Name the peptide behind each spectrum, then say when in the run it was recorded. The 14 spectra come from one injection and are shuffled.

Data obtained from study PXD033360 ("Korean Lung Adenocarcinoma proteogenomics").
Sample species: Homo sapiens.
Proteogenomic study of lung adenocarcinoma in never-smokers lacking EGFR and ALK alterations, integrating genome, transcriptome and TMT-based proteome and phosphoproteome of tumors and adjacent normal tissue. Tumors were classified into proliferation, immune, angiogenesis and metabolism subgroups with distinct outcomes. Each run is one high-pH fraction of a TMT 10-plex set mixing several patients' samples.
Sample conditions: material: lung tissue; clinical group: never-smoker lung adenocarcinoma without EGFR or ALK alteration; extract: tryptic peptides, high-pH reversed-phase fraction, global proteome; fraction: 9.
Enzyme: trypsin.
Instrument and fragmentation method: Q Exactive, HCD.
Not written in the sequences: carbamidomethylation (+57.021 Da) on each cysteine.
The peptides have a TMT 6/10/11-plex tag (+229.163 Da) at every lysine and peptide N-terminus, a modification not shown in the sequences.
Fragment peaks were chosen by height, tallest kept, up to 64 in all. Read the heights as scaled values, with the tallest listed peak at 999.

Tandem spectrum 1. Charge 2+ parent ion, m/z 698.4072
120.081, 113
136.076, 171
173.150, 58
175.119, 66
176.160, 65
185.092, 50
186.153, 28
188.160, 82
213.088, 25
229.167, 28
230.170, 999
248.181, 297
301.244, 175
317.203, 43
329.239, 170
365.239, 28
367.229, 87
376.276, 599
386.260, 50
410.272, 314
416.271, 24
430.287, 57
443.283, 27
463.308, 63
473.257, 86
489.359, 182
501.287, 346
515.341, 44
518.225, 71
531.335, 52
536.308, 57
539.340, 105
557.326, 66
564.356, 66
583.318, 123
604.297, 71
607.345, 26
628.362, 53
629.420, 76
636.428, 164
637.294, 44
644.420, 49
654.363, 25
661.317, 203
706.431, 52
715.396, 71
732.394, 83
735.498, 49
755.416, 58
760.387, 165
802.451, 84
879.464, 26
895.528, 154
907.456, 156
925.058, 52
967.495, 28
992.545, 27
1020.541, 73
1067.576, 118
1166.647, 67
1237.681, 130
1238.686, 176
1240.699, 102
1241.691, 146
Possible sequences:
1. VGDCVFIK 99%
Peak identities: [(376.276, "y1"), (489.359, "y2"), (636.428, "y3"), (735.498, "y4"), (895.528, "y5"), (1067.576, "y7"), (329.239, "b1"), (386.260, "b2"), (501.287, "b3"), (661.317, "b4"), (760.387, "b5"), (907.456, "b6"), (1020.541, "b7"), (992.545, "y6-H2O"), (301.244, "a1"), (732.394, "a5"), (879.464, "a6"), (120.081, "Imm-F"), (230.170, "whole tag")]
RT: 146.1 min

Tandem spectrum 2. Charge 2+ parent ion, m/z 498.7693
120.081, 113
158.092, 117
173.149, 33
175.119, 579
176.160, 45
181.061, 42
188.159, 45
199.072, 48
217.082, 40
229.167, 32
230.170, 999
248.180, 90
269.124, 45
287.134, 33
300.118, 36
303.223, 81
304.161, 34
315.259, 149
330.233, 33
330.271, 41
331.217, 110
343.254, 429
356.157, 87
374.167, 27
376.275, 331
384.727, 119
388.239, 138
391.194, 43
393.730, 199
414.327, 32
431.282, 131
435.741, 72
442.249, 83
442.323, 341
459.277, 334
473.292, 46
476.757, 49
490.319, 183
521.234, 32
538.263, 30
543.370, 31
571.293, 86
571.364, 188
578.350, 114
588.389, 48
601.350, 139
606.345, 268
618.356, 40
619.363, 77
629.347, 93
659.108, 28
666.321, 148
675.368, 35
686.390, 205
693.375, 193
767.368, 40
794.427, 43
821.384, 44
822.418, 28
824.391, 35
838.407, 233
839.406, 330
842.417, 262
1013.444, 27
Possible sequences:
1. TGAFSER 99%
Peak identities: [(175.119, "y1"), (304.161, "y2"), (391.194, "y3"), (538.263, "y4"), (666.321, "y6"), (331.217, "b1"), (388.239, "b2"), (459.277, "b3"), (606.345, "b4"), (693.375, "b5"), (822.418, "b6"), (158.092, "y1-NH3"), (287.134, "y2-NH3"), (374.167, "y3-NH3"), (521.234, "y4-NH3"), (675.368, "b5-H2O"), (303.223, "a1"), (431.282, "a3"), (578.350, "a4"), (794.427, "a6"), (120.081, "Imm-F"), (230.170, "whole tag")]
RT: 91.2 min

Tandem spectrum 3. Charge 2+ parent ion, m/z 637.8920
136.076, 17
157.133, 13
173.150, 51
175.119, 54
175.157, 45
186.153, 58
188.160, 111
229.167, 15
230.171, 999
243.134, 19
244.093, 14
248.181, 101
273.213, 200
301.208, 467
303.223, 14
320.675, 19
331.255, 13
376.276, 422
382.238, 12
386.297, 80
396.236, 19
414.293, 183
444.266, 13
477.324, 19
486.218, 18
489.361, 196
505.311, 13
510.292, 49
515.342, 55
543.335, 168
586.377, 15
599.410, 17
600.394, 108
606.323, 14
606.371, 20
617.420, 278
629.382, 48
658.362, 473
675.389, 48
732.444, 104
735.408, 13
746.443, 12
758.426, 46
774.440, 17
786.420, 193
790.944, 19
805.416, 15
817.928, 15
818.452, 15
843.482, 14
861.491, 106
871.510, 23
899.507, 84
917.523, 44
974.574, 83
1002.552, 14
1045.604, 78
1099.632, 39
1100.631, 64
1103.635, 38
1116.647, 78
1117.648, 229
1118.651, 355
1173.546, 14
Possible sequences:
1. AIEDQLK 99%
Peak identities: [(376.276, "y1"), (489.361, "y2"), (617.420, "y3"), (732.444, "y4"), (861.491, "y5"), (974.574, "y6"), (301.208, "b1"), (414.293, "b2"), (543.335, "b3"), (658.362, "b4"), (786.420, "b5"), (899.507, "b6"), (599.410, "y3-H2O"), (600.394, "y3-NH3"), (843.482, "y5-H2O"), (273.213, "a1"), (386.297, "a2"), (515.342, "a3"), (758.426, "a5"), (871.510, "a6"), (629.382, "precursor-NH3++"), (243.134, "IE internal"), (244.093, "DQ internal"), (486.218, "IEDQ internal"), (230.171, "whole tag")]
RT: 121.5 min

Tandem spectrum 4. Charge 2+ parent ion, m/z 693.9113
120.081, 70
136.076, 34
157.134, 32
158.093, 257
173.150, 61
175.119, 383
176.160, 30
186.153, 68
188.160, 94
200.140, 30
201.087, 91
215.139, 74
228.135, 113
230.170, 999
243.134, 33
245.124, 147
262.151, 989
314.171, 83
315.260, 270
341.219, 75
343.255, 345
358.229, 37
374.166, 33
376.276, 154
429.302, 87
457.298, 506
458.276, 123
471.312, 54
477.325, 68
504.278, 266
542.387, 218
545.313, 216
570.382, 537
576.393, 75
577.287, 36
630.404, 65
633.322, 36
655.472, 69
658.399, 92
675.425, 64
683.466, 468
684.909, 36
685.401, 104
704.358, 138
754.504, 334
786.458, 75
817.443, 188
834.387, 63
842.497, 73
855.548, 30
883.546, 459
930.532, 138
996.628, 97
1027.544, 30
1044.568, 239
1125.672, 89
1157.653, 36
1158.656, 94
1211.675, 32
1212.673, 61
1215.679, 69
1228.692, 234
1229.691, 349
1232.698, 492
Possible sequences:
1. LNLIAELESR 99%
Peak identities: [(175.119, "y1"), (262.151, "y2"), (504.278, "y4"), (633.322, "y5"), (704.358, "y6"), (817.443, "y7"), (930.532, "y8"), (1044.568, "y9"), (343.255, "b1"), (457.298, "b2"), (570.382, "b3"), (683.466, "b4"), (754.504, "b5"), (883.546, "b6"), (996.628, "b7"), (1125.672, "b8"), (158.093, "y1-NH3"), (245.124, "y2-NH3"), (374.166, "y3-NH3"), (1027.544, "y9-NH3"), (315.260, "a1"), (429.302, "a2"), (542.387, "a3"), (655.472, "a4"), (855.548, "a6"), (684.909, "precursor-H2O++"), (685.401, "precursor-NH3++"), (200.140, "NL-CO internal"), (201.087, "AE internal"), (215.139, "EL-CO internal"), (228.135, "NL internal"), (243.134, "EL internal"), (314.171, "IAE internal"), (341.219, "NLI internal"), (230.170, "whole tag")]
RT: 168.1 min

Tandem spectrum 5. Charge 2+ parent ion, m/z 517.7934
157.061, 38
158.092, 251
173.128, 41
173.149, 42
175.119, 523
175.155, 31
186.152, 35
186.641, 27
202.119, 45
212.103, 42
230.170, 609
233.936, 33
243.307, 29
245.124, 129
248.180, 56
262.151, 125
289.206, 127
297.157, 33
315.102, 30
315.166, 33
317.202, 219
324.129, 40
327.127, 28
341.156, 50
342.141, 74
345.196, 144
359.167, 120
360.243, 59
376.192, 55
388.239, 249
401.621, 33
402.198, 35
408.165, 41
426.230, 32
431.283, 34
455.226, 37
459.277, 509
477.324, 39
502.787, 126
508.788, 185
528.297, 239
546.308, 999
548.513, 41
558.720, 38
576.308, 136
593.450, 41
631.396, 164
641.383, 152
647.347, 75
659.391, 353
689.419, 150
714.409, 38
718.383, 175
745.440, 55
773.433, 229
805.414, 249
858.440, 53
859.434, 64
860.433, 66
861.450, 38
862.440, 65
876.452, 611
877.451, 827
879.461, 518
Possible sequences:
1. SAASLNSR 99%
Peak identities: [(175.119, "y1"), (262.151, "y2"), (376.192, "y3"), (576.308, "y5"), (647.347, "y6"), (718.383, "y7"), (317.202, "b1"), (388.239, "b2"), (459.277, "b3"), (546.308, "b4"), (659.391, "b5"), (773.433, "b6"), (158.092, "y1-NH3"), (245.124, "y2-NH3"), (359.167, "y3-NH3"), (528.297, "b4-H2O"), (641.383, "b5-H2O"), (289.206, "a1"), (360.243, "a2"), (431.283, "a3"), (631.396, "a5"), (745.440, "a6"), (508.788, "precursor-H2O++"), (297.157, "SLN-H2O internal"), (315.166, "SLN internal"), (402.198, "SLNS internal"), (230.170, "whole tag")]
RT: 78.4 min

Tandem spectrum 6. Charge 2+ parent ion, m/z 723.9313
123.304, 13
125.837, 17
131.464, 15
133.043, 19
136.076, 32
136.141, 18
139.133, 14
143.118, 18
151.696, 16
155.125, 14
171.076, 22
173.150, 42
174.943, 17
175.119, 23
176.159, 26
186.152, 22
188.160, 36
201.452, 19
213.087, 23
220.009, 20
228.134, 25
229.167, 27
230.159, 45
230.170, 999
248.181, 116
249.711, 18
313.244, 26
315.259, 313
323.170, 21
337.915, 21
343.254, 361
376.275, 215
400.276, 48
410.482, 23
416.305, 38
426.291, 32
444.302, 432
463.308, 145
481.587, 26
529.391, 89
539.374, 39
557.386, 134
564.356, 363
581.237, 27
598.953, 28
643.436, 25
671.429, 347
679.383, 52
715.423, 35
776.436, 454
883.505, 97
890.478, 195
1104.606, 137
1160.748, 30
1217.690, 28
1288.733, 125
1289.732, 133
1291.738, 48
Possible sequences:
1. ITINPDTSK 99%
Peak identities: [(376.275, "y1"), (463.308, "y2"), (564.356, "y3"), (679.383, "y4"), (776.436, "y5"), (890.478, "y6"), (1104.606, "y8"), (343.254, "b1"), (444.302, "b2"), (557.386, "b3"), (671.429, "b4"), (883.505, "b6"), (426.291, "b2-H2O"), (539.374, "b3-H2O"), (315.259, "a1"), (416.305, "a2"), (529.391, "a3"), (643.436, "a4"), (715.423, "precursor-NH3++"), (213.087, "PD internal"), (228.134, "IN internal"), (230.170, "whole tag")]
RT: 126.9 min

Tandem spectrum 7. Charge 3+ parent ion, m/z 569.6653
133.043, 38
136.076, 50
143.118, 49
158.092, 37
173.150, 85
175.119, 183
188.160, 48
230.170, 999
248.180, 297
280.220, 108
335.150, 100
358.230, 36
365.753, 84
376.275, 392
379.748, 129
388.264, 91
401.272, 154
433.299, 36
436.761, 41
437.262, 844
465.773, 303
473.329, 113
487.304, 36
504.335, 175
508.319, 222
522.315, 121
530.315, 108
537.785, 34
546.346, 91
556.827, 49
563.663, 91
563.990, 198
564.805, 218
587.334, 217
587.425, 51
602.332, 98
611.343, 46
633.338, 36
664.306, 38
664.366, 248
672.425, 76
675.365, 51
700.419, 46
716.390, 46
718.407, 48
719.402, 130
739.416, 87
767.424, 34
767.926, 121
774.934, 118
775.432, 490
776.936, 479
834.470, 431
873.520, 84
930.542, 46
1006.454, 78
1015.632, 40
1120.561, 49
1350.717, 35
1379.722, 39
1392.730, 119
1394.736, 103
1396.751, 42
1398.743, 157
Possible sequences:
1. KGNDGLCQK 99%
Peak identities: [(376.275, "y1"), (504.335, "y2"), (664.366, "y3"), (834.470, "y5"), (1120.561, "y8"), (587.425, "b1"), (379.748, "b3++"), (873.520, "b4"), (437.262, "b4++"), (930.542, "b5"), (465.773, "b5++"), (522.315, "b6++"), (602.332, "b7++"), (487.304, "y2-NH3"), (563.663, "precursor-H2O+++"), (563.990, "precursor-NH3+++"), (133.043, "Imm-C(cam)"), (230.170, "whole tag")]
RT: 91.8 min

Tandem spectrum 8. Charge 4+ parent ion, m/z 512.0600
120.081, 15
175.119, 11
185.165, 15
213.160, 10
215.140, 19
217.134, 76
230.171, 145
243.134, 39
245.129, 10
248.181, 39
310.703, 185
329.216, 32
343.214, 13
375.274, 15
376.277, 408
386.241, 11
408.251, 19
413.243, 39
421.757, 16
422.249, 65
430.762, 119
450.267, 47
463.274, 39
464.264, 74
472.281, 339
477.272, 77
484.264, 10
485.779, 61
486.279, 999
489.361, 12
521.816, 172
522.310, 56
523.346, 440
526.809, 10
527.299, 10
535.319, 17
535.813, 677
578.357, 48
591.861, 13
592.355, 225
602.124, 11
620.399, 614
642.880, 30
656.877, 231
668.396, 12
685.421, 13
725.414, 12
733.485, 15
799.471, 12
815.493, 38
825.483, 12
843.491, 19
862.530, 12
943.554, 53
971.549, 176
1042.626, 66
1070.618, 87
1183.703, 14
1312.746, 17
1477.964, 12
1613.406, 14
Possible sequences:
1. RVAEGTQVLELPFK 99%
Peak identities: [(376.277, "y1"), (523.346, "y2"), (620.399, "y3"), (310.703, "y3++"), (733.485, "y4"), (862.530, "y5"), (685.421, "b4"), (343.214, "b4++"), (843.491, "b6"), (422.249, "b6++"), (971.549, "b7"), (486.279, "b7++"), (1070.618, "b8"), (535.813, "b8++"), (1183.703, "b9"), (592.355, "b9++"), (1312.746, "b10"), (656.877, "b10++"), (668.396, "b4-NH3"), (725.414, "b5-NH3"), (825.483, "b6-H2O"), (413.243, "b6-H2O++"), (477.272, "b7-H2O++"), (526.809, "b8-H2O++"), (527.299, "b8-NH3++"), (815.493, "a6"), (943.554, "a7"), (1042.626, "a8"), (185.165, "VL-CO internal"), (213.160, "VL internal"), (215.140, "LE-CO internal"), (217.134, "PF-CO internal"), (243.134, "LE internal"), (245.129, "PF internal"), (120.081, "Imm-F"), (230.171, "whole tag")]
RT: 151.8 min

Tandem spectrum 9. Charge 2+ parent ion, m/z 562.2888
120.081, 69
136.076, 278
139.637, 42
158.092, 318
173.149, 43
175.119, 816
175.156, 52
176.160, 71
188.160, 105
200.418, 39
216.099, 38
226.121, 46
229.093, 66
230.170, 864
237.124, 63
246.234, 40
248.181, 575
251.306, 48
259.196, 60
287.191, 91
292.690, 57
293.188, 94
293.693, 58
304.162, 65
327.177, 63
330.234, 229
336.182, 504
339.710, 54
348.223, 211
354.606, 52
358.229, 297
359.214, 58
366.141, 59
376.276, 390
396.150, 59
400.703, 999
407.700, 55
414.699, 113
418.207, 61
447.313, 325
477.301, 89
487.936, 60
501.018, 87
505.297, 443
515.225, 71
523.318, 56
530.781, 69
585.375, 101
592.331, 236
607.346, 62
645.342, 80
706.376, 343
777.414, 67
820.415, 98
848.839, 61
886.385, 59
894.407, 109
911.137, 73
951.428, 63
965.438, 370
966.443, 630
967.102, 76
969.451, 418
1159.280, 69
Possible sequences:
1. GAFSNNER 99%
Peak identities: [(175.119, "y1"), (304.162, "y2"), (418.207, "y3"), (287.191, "b1"), (358.229, "b2"), (505.297, "b3"), (592.331, "b4"), (706.376, "b5"), (820.415, "b6"), (158.092, "y1-NH3"), (515.225, "y4-NH3"), (259.196, "a1"), (330.234, "a2"), (477.301, "a3"), (120.081, "Imm-F"), (230.170, "whole tag")]
RT: 82.3 min

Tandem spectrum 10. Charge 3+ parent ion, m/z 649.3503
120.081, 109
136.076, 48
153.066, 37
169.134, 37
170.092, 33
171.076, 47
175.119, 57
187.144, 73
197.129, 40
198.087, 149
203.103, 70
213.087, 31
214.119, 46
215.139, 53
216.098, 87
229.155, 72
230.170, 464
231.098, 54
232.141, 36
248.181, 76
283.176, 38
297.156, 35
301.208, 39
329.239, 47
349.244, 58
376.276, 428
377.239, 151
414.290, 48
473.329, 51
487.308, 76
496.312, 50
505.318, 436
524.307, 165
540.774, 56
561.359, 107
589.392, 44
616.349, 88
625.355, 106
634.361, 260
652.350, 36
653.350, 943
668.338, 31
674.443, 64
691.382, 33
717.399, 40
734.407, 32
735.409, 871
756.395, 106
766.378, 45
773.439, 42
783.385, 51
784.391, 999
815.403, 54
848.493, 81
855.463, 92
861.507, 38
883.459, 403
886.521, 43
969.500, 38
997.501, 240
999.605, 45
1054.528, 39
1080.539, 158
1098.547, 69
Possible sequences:
1. FFEMVNTITEEK 99%
Peak identities: [(376.276, "y1"), (505.318, "y2"), (634.361, "y3"), (735.409, "y4"), (848.493, "y5"), (377.239, "b1"), (524.307, "b2"), (653.350, "b3"), (784.391, "b4"), (883.459, "b5"), (997.501, "b6"), (1098.547, "b7"), (487.308, "y2-H2O"), (616.349, "y3-H2O"), (717.399, "y4-H2O"), (766.378, "b4-H2O"), (1080.539, "b7-H2O"), (349.244, "a1"), (496.312, "a2"), (625.355, "a3"), (756.395, "a4"), (855.463, "a5"), (187.144, "TI-CO internal"), (197.129, "TI-H2O internal"), (198.087, "NT-H2O internal"), (203.103, "TE-CO internal"), (213.087, "TE-H2O internal"), (214.119, "VN internal"), (215.139, "TI internal"), (216.098, "NT internal"), (231.098, "TE internal"), (120.081, "Imm-F"), (230.170, "whole tag")]
RT: 172.6 min

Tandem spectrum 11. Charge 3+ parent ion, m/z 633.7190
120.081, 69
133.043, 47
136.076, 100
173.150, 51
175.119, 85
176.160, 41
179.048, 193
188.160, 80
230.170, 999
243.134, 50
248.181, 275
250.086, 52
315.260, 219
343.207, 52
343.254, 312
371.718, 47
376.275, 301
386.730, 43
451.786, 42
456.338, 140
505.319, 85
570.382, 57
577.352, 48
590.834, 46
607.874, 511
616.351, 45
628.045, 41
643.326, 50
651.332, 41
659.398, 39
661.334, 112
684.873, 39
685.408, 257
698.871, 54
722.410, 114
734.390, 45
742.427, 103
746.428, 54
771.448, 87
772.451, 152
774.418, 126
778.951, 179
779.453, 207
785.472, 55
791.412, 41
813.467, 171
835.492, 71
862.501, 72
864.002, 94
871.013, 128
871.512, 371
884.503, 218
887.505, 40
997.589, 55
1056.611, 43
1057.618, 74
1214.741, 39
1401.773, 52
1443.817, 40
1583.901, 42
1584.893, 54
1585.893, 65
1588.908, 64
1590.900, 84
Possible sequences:
1. IINDGAAILRQEK 99%
Peak identities: [(376.275, "y1"), (505.319, "y2"), (451.786, "y5++"), (1214.741, "y9"), (607.874, "y9++"), (1443.817, "y11"), (722.410, "y11++"), (778.951, "y12++"), (343.254, "b1"), (456.338, "b2"), (570.382, "b3"), (685.408, "b4"), (742.427, "b5"), (813.467, "b6"), (884.503, "b7"), (997.589, "b8"), (616.351, "y3-NH3"), (772.451, "y4-NH3"), (386.730, "y4-NH3++"), (315.260, "a1"), (785.472, "a6"), (628.045, "precursor-NH3+++"), (230.170, "whole tag"), (779.453, "y12++ isotope")]
RT: 145.0 min

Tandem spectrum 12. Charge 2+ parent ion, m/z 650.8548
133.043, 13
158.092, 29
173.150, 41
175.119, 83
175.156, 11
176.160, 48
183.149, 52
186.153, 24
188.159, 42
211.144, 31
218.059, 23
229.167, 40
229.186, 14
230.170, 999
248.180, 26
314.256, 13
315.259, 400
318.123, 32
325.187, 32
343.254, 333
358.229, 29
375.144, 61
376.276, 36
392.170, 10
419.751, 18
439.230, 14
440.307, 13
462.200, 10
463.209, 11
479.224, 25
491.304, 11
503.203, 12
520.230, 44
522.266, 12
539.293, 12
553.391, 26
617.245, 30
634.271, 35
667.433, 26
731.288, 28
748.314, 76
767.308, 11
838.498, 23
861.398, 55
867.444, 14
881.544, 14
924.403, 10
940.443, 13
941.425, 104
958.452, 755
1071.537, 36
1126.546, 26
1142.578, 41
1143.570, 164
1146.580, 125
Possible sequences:
1. IPLNNGAGCR 99%
Peak identities: [(175.119, "y1"), (392.170, "y3"), (463.209, "y4"), (520.230, "y5"), (634.271, "y6"), (748.314, "y7"), (861.398, "y8"), (958.452, "y9"), (343.254, "b1"), (440.307, "b2"), (553.391, "b3"), (667.433, "b4"), (838.498, "b6"), (158.092, "y1-NH3"), (318.123, "y2-NH3"), (375.144, "y3-NH3"), (503.203, "y5-NH3"), (617.245, "y6-NH3"), (731.288, "y7-NH3"), (941.425, "y9-NH3"), (315.259, "a1"), (183.149, "PL-CO internal"), (211.144, "PL internal"), (218.059, "GC internal"), (325.187, "PLN internal"), (439.230, "PLNN internal"), (133.043, "Imm-C(cam)"), (230.170, "whole tag")]
RT: 109.2 min

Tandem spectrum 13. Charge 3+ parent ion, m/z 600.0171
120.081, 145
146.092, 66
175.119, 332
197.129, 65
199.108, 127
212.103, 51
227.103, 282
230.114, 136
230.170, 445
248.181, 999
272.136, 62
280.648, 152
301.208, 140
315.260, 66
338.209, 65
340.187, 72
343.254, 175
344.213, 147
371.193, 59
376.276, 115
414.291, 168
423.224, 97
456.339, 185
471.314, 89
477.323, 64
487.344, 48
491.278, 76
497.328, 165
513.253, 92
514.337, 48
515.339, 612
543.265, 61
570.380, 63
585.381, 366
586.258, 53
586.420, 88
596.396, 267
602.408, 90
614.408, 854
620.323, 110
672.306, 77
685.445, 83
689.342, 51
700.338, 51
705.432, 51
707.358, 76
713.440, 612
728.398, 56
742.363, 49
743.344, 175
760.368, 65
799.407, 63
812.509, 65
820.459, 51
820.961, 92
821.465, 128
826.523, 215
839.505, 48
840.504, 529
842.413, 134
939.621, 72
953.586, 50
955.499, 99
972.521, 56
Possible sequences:
1. LLEQILVAENRDR 99%
Peak identities: [(175.119, "y1"), (280.648, "y4++"), (760.368, "y6"), (972.521, "y8"), (728.398, "y12++"), (343.254, "b1"), (456.339, "b2"), (585.381, "b3"), (713.440, "b4"), (826.523, "b5"), (272.136, "y2-H2O"), (543.265, "y4-NH3"), (672.306, "y5-NH3"), (742.363, "y6-H2O"), (743.344, "y6-NH3"), (842.413, "y7-NH3"), (955.499, "y8-NH3"), (315.260, "a1"), (685.445, "a4"), (371.193, "LEQ internal"), (230.170, "whole tag")]
RT: 159.1 min

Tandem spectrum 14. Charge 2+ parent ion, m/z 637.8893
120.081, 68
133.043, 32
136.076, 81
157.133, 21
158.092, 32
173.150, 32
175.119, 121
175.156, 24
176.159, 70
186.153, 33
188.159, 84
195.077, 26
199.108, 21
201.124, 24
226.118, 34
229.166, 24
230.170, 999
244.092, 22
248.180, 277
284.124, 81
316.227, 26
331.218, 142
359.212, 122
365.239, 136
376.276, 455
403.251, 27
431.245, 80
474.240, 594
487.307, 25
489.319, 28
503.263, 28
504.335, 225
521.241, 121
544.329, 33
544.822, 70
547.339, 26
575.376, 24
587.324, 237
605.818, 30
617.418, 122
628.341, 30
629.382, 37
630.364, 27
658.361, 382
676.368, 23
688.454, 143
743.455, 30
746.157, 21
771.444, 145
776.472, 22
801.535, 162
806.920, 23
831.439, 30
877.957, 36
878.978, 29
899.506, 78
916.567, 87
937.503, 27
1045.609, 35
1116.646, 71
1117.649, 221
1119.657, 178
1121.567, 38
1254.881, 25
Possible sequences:
1. EDLAIQK 85%
2. EDIALQK 10%
These differ only by I and L, which have the same mass.
Peak identities (first sequence): [(376.276, "y1"), (504.335, "y2"), (617.418, "y3"), (688.454, "y4"), (801.535, "y5"), (916.567, "y6"), (359.212, "b1"), (474.240, "b2"), (587.324, "b3"), (658.361, "b4"), (771.444, "b5"), (899.506, "b6"), (487.307, "y2-NH3"), (331.218, "a1"), (630.364, "a4"), (743.455, "a5"), (629.382, "precursor-NH3++"), (230.170, "whole tag")]
RT: 122.9 min